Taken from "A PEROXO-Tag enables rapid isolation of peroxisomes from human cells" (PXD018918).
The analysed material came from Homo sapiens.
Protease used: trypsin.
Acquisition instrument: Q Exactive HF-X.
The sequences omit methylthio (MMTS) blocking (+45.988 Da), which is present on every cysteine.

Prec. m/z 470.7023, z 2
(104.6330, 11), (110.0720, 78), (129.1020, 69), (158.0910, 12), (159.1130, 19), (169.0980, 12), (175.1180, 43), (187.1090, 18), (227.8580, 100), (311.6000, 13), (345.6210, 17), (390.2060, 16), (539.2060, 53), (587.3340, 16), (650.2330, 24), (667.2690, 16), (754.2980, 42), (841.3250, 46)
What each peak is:
175.1180 → y1
390.2060 → y3
539.2060 → y4
667.2690 → y5
754.2980 → y6
841.3250 → y7
187.1090 → b2
158.0910 → y1-17
650.2330 → y5-17
169.0980 → b2-18
159.1130 → a2
Leading candidate: VSSQCSQR
Confidence in the match: 0.99
Calculated mass: 939.3902 Da | Protein match: L-xylulose reductase (DCXR, Q7Z4W1) | Protein positions: 134-141 | Organism: Homo sapiens | Measured neutral mass: 939.390 Da | Peptide ends: one end was not made by the enzyme